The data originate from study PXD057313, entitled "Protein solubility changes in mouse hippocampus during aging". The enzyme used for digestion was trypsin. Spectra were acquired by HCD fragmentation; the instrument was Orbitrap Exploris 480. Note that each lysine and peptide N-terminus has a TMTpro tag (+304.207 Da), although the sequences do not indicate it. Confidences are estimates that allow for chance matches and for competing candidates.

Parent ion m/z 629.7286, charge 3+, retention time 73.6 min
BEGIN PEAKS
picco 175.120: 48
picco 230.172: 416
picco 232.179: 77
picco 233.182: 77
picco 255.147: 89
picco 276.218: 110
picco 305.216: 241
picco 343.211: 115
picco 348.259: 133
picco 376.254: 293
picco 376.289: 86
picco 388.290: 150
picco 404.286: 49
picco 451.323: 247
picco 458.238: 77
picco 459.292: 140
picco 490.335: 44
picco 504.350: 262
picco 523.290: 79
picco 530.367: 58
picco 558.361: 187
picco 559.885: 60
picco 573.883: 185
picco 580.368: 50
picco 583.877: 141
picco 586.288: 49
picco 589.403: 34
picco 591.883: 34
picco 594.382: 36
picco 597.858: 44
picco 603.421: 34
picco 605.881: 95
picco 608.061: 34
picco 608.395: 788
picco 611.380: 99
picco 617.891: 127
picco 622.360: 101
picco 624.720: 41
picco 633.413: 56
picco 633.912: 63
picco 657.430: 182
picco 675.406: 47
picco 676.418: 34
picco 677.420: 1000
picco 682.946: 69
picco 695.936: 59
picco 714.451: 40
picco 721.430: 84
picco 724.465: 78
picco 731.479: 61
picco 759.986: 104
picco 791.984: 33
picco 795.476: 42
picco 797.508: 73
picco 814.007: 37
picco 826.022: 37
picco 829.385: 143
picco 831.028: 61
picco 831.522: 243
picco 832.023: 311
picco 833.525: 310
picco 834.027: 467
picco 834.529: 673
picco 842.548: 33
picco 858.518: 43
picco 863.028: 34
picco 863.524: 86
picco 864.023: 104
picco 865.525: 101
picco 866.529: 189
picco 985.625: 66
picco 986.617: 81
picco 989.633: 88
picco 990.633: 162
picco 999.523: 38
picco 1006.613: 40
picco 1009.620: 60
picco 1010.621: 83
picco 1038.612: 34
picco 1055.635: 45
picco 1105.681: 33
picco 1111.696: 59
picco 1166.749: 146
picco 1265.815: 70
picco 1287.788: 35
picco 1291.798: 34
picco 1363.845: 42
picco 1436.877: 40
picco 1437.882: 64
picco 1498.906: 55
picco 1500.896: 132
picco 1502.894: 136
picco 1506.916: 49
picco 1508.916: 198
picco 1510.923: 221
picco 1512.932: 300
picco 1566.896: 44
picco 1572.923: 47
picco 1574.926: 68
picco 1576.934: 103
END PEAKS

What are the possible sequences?
AM(ox)VVGKPEK (secure, 99%)

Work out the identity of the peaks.
whole tag 305.216
a1+ 348.259
b1+ 376.254
y1+ 451.323
b2-CH4SO+ 459.292
b2+ 523.290
b3-CH4SO+ 558.361
y2+ 580.368
y5++ 583.877
VGK internal 589.403
b6++ 605.881
prec-CH4SO+++ 608.395
b3+ 622.360
y6++ 633.413
y6++ isotope 633.912
b4-CH4SO+ 657.430
y3+ 677.420
y7++ 682.946
b5-CH4SO+ 714.451
b4+ 721.430
y5+ 1166.749
y6+ 1265.815